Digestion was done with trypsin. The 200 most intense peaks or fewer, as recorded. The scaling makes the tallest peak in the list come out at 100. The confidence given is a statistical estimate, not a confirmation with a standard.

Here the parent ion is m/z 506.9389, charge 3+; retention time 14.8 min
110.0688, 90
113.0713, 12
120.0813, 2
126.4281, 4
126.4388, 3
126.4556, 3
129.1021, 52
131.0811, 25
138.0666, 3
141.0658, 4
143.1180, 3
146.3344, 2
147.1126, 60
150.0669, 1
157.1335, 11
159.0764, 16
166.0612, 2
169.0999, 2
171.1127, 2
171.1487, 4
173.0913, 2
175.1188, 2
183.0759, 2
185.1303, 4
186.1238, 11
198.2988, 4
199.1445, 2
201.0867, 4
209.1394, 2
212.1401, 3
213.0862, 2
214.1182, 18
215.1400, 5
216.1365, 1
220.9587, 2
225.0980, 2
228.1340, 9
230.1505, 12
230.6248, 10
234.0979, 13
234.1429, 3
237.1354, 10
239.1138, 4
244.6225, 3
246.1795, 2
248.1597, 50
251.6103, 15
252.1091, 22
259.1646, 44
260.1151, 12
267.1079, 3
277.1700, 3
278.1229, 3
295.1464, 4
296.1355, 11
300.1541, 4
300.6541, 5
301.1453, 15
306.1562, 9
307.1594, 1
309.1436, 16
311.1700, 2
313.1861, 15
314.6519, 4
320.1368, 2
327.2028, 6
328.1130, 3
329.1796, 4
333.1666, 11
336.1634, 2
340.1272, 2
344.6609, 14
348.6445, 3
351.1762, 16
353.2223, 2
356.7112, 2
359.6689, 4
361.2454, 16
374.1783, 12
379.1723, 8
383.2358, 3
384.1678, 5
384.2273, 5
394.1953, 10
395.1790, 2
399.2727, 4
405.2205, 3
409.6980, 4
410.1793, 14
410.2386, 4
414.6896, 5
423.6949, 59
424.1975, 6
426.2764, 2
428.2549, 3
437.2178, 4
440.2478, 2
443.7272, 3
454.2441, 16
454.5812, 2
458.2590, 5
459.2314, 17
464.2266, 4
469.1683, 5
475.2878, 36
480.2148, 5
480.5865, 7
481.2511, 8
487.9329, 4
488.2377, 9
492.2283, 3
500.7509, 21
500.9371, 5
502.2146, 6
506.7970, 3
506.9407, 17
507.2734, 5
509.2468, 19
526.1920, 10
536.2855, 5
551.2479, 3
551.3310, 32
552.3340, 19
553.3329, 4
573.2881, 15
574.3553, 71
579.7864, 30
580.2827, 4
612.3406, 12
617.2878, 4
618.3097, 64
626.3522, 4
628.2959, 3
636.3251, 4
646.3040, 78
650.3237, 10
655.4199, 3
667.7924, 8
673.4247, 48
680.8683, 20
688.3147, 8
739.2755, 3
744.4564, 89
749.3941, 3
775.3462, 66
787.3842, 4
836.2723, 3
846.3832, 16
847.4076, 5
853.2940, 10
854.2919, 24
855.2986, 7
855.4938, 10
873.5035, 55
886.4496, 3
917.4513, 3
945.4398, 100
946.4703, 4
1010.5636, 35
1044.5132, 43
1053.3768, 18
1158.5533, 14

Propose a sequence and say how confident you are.
GTHNVHEAVVNLTK (confident, 99%)

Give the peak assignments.
110.07 immonium H, 129.10 y1-H2O, 131.08 a2, 141.07 b2-H2O, 143.12 AV-CO internal, 147.11 y1, 159.08 b2, 171.11 AV internal, 171.15 VV-CO internal, 173.09 EA-CO internal, 183.08 EA-H2O internal, 186.12 NV-CO internal, 199.14 VV internal, 201.09 EA internal, 209.14 VH-CO internal, 214.12 NV internal, 215.14 LT internal, 228.13 NL internal, 230.15 y2-H2O, 237.14 VH internal, 239.11 TH internal, 248.16 y2, 252.11 HN internal, 267.11 HE internal, 278.12 b3-H2O, 296.14 b3, 300.15 EAV internal, 311.17 NLT-H2O internal, 313.19 VVN internal, 314.65 b6-H2O++, 327.20 VNL internal, 329.18 NLT internal, 351.18 HNV internal, 361.25 y3, 379.17 b7-H2O++, 410.18 b4, 414.69 b8-H2O++, 423.69 b8++, 424.20 b8++ M+1, 428.25 y8-H2O++, 458.26 y4-NH3, 464.23 b9-H2O++, 475.29 y4, 481.25 a5, 487.93 y13+++, 488.24 HNVH internal, 500.94 prec-H2O+++, 506.94 prec+++, 507.27 prec+++ M+1, 509.25 b5, 574.36 y5, 579.79 b11++, 580.28 b11++ M+1, 612.34 y11++, 618.31 a6, 628.30 b6-H2O, 636.33 b12++, 646.30 b6, 655.42 y6-H2O, 673.42 y6, 680.87 y12++, 744.46 y7, 775.35 b7, 846.38 b8, 855.49 y8-H2O, 873.50 y8, 1010.56 y9, 1044.51 b10, 1158.55 b11
Probable co-eluting peptide: HSDEGPDDLPAHVK [z=3] - 225.10 b2, 246.18 y2, 340.13 b3, 469.17 b4, 526.19 b5, 551.33 y5, 853.29 b8